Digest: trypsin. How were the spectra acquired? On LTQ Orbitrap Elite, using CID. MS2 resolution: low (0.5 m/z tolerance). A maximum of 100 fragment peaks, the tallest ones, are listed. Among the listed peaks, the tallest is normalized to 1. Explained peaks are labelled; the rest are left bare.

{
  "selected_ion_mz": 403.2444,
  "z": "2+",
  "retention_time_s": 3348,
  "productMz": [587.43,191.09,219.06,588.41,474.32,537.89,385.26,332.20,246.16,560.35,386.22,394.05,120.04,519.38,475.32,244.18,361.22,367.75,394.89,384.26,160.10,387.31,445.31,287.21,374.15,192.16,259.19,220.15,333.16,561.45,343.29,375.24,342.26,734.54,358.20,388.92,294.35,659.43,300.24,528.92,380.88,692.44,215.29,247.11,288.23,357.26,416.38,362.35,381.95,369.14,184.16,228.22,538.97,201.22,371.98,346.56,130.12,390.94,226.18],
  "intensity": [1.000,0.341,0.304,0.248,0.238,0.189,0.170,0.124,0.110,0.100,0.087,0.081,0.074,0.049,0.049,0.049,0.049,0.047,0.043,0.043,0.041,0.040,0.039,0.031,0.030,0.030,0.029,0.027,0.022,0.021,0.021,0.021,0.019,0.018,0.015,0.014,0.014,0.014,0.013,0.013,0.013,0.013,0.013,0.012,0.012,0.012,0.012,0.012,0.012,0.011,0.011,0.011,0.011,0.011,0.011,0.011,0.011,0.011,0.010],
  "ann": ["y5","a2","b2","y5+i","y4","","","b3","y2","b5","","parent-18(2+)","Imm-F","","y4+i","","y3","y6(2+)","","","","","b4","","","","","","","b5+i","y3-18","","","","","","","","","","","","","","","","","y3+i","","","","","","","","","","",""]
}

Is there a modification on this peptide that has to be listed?
No reportable modification.

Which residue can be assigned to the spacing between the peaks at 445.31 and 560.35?
The separation is 115.04, consistent with aspartate (D) at residue mass 115.03.

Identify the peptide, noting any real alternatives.
AFLLDVK (99%)